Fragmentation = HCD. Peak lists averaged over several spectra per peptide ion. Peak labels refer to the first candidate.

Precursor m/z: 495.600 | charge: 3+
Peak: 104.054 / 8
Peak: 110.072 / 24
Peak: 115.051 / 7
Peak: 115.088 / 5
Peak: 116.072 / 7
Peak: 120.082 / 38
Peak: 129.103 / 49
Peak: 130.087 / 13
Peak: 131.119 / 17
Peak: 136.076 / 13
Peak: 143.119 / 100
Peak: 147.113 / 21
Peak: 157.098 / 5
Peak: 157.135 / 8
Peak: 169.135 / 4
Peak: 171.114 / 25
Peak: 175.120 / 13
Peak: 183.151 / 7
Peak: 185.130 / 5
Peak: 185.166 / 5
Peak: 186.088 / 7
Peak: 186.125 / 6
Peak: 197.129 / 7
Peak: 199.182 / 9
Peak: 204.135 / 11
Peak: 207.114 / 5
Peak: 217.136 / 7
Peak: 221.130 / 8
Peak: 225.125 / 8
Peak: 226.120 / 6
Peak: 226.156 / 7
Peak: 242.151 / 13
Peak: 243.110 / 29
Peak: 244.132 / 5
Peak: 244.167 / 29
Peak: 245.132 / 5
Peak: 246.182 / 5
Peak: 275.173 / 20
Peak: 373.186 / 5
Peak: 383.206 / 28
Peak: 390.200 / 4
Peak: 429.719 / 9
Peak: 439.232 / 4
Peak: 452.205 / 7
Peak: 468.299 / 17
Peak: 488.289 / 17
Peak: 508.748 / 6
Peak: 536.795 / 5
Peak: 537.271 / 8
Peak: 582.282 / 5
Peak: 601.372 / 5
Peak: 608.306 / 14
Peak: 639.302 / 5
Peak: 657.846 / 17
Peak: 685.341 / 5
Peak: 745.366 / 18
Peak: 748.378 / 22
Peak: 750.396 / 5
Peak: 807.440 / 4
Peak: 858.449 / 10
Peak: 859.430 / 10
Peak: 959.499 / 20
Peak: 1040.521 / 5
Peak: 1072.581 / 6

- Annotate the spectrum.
  147.113: y1 +K; 204.135: y2 +G; 275.173: y3 +A; 390.200: y4 +D; 537.271: y5 +F; 608.306: y6 +A; 745.366: y7 +H; 373.186: y7^2; 858.449: y8 +L; 959.499: y9 +T; 1072.581: y10 +I; 536.795: y10^2; 657.846: y13^2 +GGQ; 171.114: b2 +AV; 129.103: y1-18; 130.087: y1-17; 186.125: y2-18; 143.119: a2; 115.051: internal GG; 157.098: internal VG; 186.088: internal GQ; 242.151: internal QI; 243.110: internal GGQ; 110.072: Imm-H; 120.082: Imm-F

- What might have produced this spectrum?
  AVGGQITLHAFDAGK 0.99

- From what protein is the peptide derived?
  Lipophilic envelope-spanning tunnel protein B (letB, P76272), residues 632 to 646.

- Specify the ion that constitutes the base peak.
  It is a2 at m/z 143.119: the first 2 residues (AV), charge 1+, minus CO.

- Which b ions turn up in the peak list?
  b2.